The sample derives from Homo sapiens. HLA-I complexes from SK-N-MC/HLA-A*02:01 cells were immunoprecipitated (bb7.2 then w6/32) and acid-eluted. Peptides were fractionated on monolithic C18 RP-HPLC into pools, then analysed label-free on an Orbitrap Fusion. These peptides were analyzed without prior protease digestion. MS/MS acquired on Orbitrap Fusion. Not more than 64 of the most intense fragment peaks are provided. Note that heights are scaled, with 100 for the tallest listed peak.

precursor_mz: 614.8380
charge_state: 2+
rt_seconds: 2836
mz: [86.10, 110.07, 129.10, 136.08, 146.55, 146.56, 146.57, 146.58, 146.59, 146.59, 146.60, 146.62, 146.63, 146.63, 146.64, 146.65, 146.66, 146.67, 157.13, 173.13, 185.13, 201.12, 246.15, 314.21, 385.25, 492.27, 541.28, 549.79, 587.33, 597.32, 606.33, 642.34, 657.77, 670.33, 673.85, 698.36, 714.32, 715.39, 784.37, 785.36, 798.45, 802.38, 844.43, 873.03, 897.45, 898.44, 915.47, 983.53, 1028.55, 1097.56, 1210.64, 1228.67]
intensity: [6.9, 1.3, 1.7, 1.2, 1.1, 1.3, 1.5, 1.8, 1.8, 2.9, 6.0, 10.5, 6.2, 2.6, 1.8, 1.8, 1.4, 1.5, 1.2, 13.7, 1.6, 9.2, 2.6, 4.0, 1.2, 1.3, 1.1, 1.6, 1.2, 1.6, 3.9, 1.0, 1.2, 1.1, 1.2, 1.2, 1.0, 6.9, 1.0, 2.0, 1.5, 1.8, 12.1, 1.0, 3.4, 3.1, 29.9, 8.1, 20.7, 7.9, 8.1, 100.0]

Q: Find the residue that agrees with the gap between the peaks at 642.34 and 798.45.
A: That is a gap of 156.11, so it matches arginine (R) (residue mass 156.10).

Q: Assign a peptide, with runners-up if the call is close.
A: SLLAEQRGQNL [almost certain]

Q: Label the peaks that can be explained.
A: L/I immonium at 86.10 | internal-LA-28 at 157.13 | a2 at 173.13 | internal-LA at 185.13 | b2 at 201.12 | y2 at 246.15 | b3 at 314.21 | b4 at 385.25 | b9(2+) at 492.27 | y5 at 587.33 | prec-17(2+) at 606.33 | b6 at 642.34 | y6-17 at 698.36 | y6 at 715.39 | b7 at 798.45 | y7 at 844.43 | y8-18 at 897.45 | y8-17 at 898.44 | y8 at 915.47 | b9 at 983.53 | y9 at 1028.55 | b10 at 1097.56 | prec at 1228.67